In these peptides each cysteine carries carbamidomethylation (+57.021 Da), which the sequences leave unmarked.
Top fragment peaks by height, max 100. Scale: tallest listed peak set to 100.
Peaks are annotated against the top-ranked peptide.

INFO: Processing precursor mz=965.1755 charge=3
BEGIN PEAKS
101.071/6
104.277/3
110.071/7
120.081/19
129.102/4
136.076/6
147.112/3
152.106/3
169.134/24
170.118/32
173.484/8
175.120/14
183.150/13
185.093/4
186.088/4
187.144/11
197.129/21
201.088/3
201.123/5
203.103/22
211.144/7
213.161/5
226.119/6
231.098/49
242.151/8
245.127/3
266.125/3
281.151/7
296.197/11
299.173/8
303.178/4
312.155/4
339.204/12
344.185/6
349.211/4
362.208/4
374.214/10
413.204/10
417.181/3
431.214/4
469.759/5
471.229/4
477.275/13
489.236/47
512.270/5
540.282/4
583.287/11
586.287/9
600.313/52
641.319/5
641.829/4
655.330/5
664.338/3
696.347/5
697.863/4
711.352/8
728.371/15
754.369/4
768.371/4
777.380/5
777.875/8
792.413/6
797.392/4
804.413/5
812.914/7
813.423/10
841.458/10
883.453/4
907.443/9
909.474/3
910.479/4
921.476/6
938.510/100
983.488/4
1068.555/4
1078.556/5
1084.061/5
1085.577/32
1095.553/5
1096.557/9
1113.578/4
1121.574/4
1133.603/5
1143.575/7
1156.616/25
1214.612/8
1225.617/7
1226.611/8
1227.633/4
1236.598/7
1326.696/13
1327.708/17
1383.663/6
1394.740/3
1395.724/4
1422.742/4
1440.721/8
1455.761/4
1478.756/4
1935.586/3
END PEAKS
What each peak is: 175.120 y_1; 303.178 y_2; 374.214 y_3; 600.313 y_5; 728.371 y_6; 841.458 y_7; 938.510 y_8; 469.759 y_8²⁺; 1085.577 y_9; 1156.616 y_10; 231.098 b_2; 344.185 b_3; 431.214 b_4; 1225.617 b_10; 812.914 b_14²⁺; 583.287 y_5-NH3; 711.352 y_6-NH3; 921.476 y_8-NH3; 1068.555 y_9-NH3; 413.204 b_4-H2O; 512.270 b_5-H2O; 641.319 b_6-H2O; 203.103 a_2; 183.150 internal-PL-CO; 186.088 internal-QG; 201.088 internal-EA; 201.123 internal-IS; 211.144 internal-PL; 226.119 internal-QP; 242.151 internal-LQ; 245.127 internal-FP; 266.125 internal-HQ; 299.173 internal-LQG; 339.204 internal-PLQ; 101.071 immonium Q; 110.071 immonium H; 120.081 immonium F; 1226.611 b_10 M+1
Best candidate: TEISVESK(hib)HQTLQGLAFPLQPEAQR (0.85)
Modified residues: hydroxyisobutyrylation on K8; Share of listed intensity explained: 54%; Neutral mass: 2892.505 Da

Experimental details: The material is from Mus musculus. The peptides result from digestion with trypsin. Mass spectrometer Q Exactive Plus, fragmentation HCD.